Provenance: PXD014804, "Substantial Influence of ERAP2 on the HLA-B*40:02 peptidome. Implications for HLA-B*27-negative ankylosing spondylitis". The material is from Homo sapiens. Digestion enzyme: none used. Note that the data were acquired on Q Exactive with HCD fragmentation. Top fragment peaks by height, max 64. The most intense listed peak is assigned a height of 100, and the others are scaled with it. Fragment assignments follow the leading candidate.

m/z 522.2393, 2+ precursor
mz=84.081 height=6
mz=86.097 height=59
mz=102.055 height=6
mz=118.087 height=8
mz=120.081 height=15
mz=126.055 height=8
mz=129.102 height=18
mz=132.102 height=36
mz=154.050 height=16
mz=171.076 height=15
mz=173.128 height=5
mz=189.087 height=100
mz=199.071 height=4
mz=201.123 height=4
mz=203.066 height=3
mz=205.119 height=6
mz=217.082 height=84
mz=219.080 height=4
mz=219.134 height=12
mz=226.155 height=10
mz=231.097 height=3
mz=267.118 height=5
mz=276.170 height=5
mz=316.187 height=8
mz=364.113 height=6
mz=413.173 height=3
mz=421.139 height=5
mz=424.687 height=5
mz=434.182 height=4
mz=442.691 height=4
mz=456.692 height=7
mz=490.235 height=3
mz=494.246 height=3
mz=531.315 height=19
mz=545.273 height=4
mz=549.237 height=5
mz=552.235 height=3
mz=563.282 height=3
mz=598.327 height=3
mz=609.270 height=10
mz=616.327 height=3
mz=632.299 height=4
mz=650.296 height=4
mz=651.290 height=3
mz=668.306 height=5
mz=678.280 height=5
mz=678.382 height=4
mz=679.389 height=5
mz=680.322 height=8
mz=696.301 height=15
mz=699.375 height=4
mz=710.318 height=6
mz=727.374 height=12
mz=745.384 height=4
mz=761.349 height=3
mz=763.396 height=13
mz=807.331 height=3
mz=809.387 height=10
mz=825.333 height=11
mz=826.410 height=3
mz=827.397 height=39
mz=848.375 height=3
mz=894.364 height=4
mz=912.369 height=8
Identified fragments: 132.102 = y1 +I | 219.134 = y2 +S | 552.235 = y5 +AM[Oxidation]D | 680.322 = y6 +K | 827.397 = y7 +F | 217.082 = b2 +SE | 563.282 = b5 +FKA | 710.318 = b6 +M[Oxidation] | 413.173 = b7(2+) +D | 912.369 = b8 +S | 456.692 = b8(2+) | 201.123 = y2-18 | 616.327 = y6-64 | 763.396 = y7-64 | 809.387 = y7-18 | 199.071 = b2-18 | 545.273 = b5-18 | 761.349 = b7-64 | 807.331 = b7-18 | 848.375 = b8-64 | 894.364 = b8-18 | 189.087 = a2 | 203.066 = int. DS | 219.080 = int. AM[Oxidation] | 276.170 = int. FK | 421.139 = int. AM[Oxidation]DS | 494.246 = int. FKAM[Oxidation] | 84.081 = Imm-K-17 | 86.097 = Imm-L/I | 102.055 = Imm-E | 120.081 = Imm-F
Best candidate: SEFKAM[Oxidation]DSI, probability 0.99
PTMs: oxidation on M6
Calculated mass: 1042.4641 Da
Explained intensity: 66%
Bond coverage: 7 of 8
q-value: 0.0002
Organism: Homo sapiens
Stretches of unproven order: S1-E2